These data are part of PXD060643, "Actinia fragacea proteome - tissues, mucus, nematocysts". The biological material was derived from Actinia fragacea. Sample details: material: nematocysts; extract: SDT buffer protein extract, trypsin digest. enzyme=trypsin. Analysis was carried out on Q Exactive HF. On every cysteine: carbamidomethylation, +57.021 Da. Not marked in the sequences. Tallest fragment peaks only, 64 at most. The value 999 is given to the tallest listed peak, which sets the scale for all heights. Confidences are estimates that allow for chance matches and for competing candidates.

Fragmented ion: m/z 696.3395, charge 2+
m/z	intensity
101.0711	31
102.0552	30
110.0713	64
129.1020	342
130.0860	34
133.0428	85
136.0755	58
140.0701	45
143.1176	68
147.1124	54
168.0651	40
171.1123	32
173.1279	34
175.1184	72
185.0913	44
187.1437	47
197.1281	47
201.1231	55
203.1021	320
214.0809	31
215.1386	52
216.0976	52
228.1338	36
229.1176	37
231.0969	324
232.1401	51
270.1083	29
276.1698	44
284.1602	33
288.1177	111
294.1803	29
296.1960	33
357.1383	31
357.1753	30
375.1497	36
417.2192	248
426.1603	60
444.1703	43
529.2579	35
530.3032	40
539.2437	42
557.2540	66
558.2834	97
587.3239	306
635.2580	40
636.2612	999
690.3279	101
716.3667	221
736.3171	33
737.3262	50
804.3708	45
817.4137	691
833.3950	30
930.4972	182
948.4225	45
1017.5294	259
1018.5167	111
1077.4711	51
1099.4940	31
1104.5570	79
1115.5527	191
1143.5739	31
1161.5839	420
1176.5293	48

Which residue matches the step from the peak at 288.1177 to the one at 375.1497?
Difference 87.0320, in line with serine (S) (residue mass 87.0320).

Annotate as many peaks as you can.
y1 +R at 175.12 | y2 +G at 232.14 | y4 +GQ at 417.22 | y5 +I at 530.30 | y6 +G at 587.32 | y7 +E at 716.37 | y8 +T at 817.41 | y9 +I at 930.50 | y10 +S at 1017.53 | y11 +S at 1104.56 | y12 +G at 1161.58 | b2 +TE at 231.10 | b3 +G at 288.12 | b4 +S at 375.15 | y12-H2O at 1143.57 | b3-H2O at 270.11 | b4-H2O at 357.14 | b5-H2O at 444.17 | b6-H2O at 557.25 | a2 at 203.10 | internal-GI-CO at 143.12 | internal-GI at 171.11 | internal-SI-CO at 173.13 | internal-IT-CO at 187.14 | internal-IT-H2O at 197.13 | internal-SI at 201.12 | internal-IT at 215.14 | internal-GIG at 228.13 | internal-EGIG at 357.18 | imm(Q) at 101.07 | imm(E) at 102.06

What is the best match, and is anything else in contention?
TEGSSITEGIGQGR - 99%

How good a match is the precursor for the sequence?
The theoretical value, m/z 696.3417, yields a relative error of -3.2 ppm.

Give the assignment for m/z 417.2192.
The ion at m/z 417.2192 is y4, corresponding to the last 4 residues (GQGR), charge 1+.

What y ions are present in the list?
y1, y2, y4, y5, y6, y7, y8, y9, y10, y11 and y12.